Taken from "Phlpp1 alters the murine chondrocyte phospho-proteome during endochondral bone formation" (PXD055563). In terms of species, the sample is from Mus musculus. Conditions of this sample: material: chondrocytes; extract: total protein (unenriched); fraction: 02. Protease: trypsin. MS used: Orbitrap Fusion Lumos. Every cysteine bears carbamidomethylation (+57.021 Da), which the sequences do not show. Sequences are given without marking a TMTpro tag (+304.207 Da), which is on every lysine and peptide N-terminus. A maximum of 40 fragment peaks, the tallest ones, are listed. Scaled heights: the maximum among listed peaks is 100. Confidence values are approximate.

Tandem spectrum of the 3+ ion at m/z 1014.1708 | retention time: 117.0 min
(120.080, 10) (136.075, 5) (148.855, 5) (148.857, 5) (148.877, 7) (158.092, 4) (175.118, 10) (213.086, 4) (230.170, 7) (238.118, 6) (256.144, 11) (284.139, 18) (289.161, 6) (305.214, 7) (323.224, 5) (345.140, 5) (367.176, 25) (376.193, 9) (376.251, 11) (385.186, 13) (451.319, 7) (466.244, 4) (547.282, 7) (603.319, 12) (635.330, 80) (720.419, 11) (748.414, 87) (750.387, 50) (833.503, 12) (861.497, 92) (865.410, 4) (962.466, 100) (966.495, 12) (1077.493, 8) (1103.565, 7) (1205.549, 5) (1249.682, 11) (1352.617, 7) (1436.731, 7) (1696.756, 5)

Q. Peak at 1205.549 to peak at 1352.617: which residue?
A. A gap of 147.068 fits phenylalanine (F), residue mass 147.068.

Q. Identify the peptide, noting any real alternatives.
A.
- ASGDLIPWTVSEQFQDPDFGGLSGGR (very strong)

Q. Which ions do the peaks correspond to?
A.
ion	m/z
immonium F	120.08
y1-NH3	158.09
y1	175.12
internal-DP	213.09
internal-PW-CO	256.14
internal-PW	284.14
y3	289.16
whole tag	305.21
internal-SEQ	345.14
internal-PWT-H2O	367.18
y4	376.19
b1	376.25
internal-PWT	385.19
y7	603.32
b4	635.33
a5	720.42
b5	748.41
y8	750.39
a6	833.50
b6	861.50
y9	865.41
y10	962.47
y11	1077.49
y12	1205.55
y13	1352.62
y16	1696.76